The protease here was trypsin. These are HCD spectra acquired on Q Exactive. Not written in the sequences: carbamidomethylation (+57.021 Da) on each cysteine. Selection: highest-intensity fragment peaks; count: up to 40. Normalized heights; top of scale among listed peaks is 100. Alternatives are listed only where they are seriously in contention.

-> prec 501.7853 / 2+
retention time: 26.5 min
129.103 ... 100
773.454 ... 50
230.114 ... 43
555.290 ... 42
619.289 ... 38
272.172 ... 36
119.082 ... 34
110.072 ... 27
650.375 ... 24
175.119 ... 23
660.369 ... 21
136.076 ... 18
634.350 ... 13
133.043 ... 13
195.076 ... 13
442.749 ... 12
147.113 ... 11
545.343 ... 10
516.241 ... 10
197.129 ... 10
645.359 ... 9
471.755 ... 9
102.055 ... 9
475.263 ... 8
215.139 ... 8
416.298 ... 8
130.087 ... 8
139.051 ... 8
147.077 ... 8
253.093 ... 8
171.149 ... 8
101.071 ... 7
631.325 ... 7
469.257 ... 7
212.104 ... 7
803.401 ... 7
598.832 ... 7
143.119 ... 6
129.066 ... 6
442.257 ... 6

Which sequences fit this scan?
TQLDEIRK (almost certain)

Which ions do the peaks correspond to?
y1-H2O at 129.103 | y6 at 773.454 | b2 at 230.114 | y5 at 660.369 | y7-NH3²⁺ at 442.749 | y1 at 147.113 | y4 at 545.343 | imm E at 102.055 | y3 at 416.298 | y1-NH3 at 130.087 | imm Q at 101.071 | b2-H2O at 212.104 | y7-H2O²⁺ at 442.257

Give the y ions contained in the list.
y1, y3, y4, y5 and y6.

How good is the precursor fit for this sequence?
The calculated value is m/z 501.7826, and the resulting error is +5.5 ppm.